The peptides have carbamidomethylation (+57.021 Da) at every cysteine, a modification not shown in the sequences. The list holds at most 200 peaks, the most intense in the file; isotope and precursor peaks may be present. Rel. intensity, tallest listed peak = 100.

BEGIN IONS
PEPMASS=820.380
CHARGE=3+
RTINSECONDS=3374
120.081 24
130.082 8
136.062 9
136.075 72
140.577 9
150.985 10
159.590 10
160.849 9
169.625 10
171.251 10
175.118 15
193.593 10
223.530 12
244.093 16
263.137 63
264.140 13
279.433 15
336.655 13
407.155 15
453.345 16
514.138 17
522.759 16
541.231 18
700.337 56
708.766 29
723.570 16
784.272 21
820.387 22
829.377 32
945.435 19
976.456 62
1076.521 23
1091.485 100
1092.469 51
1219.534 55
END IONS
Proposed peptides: {"EEQKDFVSLYQDFENFYTR via the M+1 peak": "90%"}
Elemental formula: C112H156N26O37
Calculated monoisotopic mass: 2457.1125 Da
Matched intensity: 55%
Backbone bonds with an ion: 7 of 18
Protein's organism: Homo sapiens
Order taken from the database: E1-L9, N15-T18
Matched peaks: 175.12: y(1); 700.34: y(5); 829.38: y(6); 976.46: y(7); 1091.49: y(8); 1219.53: y(9); 1076.52: b(9); 945.44: b(8)-H2O; 244.09: int(QD); 407.16: int(YQD); 120.08: imm(F); 136.08: imm(Y)

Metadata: organism=Homo sapiens. The digesting enzyme was trypsin. Fragmented using HCD.